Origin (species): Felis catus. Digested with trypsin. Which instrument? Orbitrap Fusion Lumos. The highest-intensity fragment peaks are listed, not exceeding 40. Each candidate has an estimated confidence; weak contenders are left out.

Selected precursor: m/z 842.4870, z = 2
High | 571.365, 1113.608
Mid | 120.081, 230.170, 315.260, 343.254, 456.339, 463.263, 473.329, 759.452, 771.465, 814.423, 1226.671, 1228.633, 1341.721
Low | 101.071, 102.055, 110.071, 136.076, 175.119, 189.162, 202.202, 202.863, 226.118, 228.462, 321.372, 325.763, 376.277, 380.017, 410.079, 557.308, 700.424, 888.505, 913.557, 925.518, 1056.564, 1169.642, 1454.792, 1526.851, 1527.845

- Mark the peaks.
  175.119 [y1 +R]; 759.452 [y7]; 888.505 [y8 +E]; 1113.608 [y10 +PQ]; 557.308 [y10++]; 1228.633 [y11 +D]; 1341.721 [y12 +L]; 343.254 [b1 +[TMT6plex]-L]; 456.339 [b2 +L]; 571.365 [b3 +D]; 925.518 [b6 +PQE]; 1056.564 [b7 +M]; 1169.642 [b8 +L]; 1226.671 [b9 +G]; 315.260 [a1]; 226.118 [internal PQ]; 101.071 [imm(Q)]; 102.055 [imm(E)]; 230.170 [whole tag]

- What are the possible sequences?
  [TMT6plex]-LLDPQEMLGLLGR (near certain)